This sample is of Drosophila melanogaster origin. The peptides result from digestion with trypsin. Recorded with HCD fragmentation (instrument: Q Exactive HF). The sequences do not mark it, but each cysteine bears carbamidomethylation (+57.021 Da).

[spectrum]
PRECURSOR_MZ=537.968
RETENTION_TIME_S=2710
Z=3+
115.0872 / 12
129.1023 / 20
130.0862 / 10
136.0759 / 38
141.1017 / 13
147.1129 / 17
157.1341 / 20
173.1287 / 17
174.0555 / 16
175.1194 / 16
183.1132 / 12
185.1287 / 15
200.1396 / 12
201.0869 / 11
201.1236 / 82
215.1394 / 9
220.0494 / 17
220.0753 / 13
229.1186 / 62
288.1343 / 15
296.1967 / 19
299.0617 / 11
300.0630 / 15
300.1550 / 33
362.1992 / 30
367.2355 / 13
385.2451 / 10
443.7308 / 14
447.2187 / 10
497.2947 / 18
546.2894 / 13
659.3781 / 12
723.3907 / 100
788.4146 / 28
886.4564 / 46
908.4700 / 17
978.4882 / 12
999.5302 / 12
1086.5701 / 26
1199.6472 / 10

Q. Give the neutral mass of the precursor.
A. First m/z − 1.00728, then × 3: 1610.882 Da.

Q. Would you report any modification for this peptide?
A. No modifications to list.

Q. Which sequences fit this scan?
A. VEAILSIYPEGHKR (prob. 99%)

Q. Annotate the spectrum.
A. 136.0759 imm. Y | 157.1341 AI-28 internal | 175.1194 y1 | 185.1287 AI internal | 201.0869 EA internal | 201.1236 a2 | 229.1186 b2 | 300.1550 b3 | 362.1992 y6^2 | 385.2451 AILS internal | 443.7308 y7^2 | 497.2947 y4 | 723.3907 y6 | 886.4564 y7 | 999.5302 y8 | 1086.5701 y9 | 1199.6472 y10